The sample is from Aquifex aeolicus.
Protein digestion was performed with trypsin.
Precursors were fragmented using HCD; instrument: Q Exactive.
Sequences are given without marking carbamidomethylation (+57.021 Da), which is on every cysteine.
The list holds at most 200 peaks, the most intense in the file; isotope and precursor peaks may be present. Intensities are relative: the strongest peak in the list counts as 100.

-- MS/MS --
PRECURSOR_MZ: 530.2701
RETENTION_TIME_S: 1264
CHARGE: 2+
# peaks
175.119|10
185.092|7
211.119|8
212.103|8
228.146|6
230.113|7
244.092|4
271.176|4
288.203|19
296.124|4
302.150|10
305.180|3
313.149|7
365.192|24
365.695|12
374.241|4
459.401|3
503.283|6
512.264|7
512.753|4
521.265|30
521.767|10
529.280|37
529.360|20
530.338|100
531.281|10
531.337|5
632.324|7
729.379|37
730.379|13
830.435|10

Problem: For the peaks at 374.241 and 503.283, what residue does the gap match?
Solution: The residue mass of glutamate (E) is 129.043, which matches the gap of 129.042.

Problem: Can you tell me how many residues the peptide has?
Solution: Number of residues: 9.

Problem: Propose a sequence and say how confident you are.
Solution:
* QTTPEENLK | 0.99

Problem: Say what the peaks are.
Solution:
y3	374.241
y4	503.283
y5	632.324
y6	729.379
y6++	365.192
y7	830.435
b2	230.113
b2-H2O	212.103
b3-H2O	313.149
precursor-H2O++	521.265
internal-EN	244.092
y6++ isotope	365.695
precursor-H2O++ isotope	521.767
y6 isotope	730.379